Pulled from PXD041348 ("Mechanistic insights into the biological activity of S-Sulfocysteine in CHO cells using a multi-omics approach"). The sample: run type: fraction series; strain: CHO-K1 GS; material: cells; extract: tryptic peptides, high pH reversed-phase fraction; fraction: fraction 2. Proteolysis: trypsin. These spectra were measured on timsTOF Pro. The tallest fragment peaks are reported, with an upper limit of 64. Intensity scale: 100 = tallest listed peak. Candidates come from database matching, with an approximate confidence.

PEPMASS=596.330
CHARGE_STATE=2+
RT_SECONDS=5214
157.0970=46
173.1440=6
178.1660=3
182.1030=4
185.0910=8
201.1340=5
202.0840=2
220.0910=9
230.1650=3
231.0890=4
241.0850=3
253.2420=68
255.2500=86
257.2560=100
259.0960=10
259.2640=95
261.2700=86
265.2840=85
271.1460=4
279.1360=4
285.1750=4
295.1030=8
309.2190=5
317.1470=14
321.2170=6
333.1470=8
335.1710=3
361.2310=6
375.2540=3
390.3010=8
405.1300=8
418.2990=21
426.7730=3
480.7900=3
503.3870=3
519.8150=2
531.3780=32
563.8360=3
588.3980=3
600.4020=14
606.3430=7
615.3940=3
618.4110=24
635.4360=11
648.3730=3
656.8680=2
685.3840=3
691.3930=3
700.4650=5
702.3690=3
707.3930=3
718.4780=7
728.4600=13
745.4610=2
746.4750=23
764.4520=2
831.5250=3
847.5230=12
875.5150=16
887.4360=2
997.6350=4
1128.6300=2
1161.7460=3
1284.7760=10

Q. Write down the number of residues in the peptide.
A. 8 residues.

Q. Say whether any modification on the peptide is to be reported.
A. Affirmative: a TMTpro tag on the N-terminus.

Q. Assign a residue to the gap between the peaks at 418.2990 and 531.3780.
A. The gap comes to 113.0790. The residue that fits is leucine or isoleucine (L/I), residue mass 113.0841.

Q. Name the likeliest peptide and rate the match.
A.
#1 [+304.2071]-LLSQEPSN | confident

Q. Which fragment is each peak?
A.
202.0840,y2-H2O+
220.0910,y2+
317.1470,y3+
390.3010,a1+
418.2990,b1+
503.3870,a2+
531.3780,b2+
600.4020,b3-H2O+
618.4110,b3+
718.4780,a4+
728.4600,b4-H2O+
746.4750,b4+
847.5230,a5+
875.5150,b5+